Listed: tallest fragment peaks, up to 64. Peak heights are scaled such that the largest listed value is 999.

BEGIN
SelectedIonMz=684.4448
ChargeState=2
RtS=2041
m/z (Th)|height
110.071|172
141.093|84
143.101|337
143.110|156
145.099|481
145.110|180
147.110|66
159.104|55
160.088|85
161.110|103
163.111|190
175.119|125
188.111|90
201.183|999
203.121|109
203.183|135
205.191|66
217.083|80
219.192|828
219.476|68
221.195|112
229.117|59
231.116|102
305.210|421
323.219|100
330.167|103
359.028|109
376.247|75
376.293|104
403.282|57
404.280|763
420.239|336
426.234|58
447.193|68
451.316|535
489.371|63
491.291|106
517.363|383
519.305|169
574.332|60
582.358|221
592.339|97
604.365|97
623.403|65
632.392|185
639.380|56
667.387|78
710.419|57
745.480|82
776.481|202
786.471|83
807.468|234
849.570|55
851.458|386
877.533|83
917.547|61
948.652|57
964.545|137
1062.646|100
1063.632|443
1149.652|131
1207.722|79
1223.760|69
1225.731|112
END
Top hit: (itraq8)-DVLLTAK(itraq8)
Certainty: 60%
Other candidates: (itraq8)-DVLITAK(itraq8) (25%)
Observed mass: 1366.875 Da
Fragment matches under the best match:
451.316 → y1 +K(itraq8)
623.403 → y3 +TA
849.570 → y5 +LL
948.652 → y6 +V
420.239 → b1 +(itraq8)-D
519.305 → b2 +V
632.392 → b3 +L
745.480 → b4 +L
917.547 → b6 +TA
305.210 → whole tag

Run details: Species sampled: Penaeus vannamei. The sample: material: hepatopancreas; treatment: white spot syndrome virus infection; time: 12 h post infection. Peptides were produced with trypsin as the protease. Instrument used: Q Exactive HF.